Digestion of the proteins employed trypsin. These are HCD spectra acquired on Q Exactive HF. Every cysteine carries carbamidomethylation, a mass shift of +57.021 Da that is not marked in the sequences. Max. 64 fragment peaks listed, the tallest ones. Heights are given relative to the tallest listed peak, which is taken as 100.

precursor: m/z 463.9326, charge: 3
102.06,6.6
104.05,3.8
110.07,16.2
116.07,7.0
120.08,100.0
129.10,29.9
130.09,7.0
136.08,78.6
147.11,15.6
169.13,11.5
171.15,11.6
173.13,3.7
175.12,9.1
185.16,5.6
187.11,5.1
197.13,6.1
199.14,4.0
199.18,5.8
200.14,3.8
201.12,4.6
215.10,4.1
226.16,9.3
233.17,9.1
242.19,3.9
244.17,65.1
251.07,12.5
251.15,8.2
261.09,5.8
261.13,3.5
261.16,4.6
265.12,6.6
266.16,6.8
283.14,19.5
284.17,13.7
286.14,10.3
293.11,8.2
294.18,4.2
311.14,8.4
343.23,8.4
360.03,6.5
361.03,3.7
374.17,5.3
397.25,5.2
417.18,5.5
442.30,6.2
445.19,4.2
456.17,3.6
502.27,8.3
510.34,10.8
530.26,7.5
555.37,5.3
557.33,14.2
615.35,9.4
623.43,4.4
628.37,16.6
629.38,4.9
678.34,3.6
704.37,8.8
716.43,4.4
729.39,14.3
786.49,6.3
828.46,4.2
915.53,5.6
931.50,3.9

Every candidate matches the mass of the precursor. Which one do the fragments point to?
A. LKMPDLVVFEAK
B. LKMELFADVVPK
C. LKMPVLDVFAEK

Best fit: B
b and y ions with a match: 2 for A, 9 for B and 2 for C.

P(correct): 99%
Peaks accounted for:
102.06	immonium E
104.05	immonium M
120.08	immonium F
129.10	y_1-H2O
130.09	y_1-NH3
147.11	y_1
226.16	y_2-H2O
242.19	b_2
244.17	y_2
286.14	int. ADV
343.23	y_3
374.17	int. MEL
442.30	y_4
502.27	b_4
557.33	y_5
615.35	b_5
628.37	y_6
Probable co-eluting peptide: YFYEYILLHK (3+), giving y_2 284.17, b_2 311.14, y_3 397.25, y_4 510.34, y_5 623.43, y_7 915.53